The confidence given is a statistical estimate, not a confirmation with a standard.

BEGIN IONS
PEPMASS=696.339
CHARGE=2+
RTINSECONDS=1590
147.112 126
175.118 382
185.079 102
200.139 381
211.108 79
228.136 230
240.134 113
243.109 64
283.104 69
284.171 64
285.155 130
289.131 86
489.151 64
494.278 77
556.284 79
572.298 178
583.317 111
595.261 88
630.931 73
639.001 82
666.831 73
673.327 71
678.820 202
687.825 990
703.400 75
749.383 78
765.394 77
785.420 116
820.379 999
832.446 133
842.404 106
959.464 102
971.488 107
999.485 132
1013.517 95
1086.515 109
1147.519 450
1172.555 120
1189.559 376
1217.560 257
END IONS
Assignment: NLGMRPGAMASMR - 99%
PTMs: none
Formula: C55H98N20O16S3
Calculated monoisotopic mass: 1390.6632 Da
Matched intensity: 70%
Bond coverage: 7 of 12
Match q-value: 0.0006
Precursor neutral mass: 1390.663 Da
Order not fixed by the main ion series: N1-L2, M4-R5, P6-A8, M9-A10
Annotated peaks: 175.118 is y1 +R; 595.261 is y5; 820.379 is y8 +PGA; 228.136 is b2 +NL; 285.155 is b3 +G; 572.298 is b5 +MR; 999.485 is b10; 1086.515 is b11 +S; 1217.560 is b12 +M; 289.131 is y2-17; 959.464 is y9-17; 1147.519 is y11-17; 211.108 is b2-17; 200.139 is a2; 971.488 is a10; 1189.559 is a12; 687.825 is precursor-17^2+

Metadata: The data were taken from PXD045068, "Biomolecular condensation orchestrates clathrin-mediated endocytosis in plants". The sample was obtained from Arabidopsis thaliana. Recorded for this sample: strain: PSB-D; material: cell suspension culture. The proteins were cleaved with trypsin. Mass spectrometer used: Q Exactive.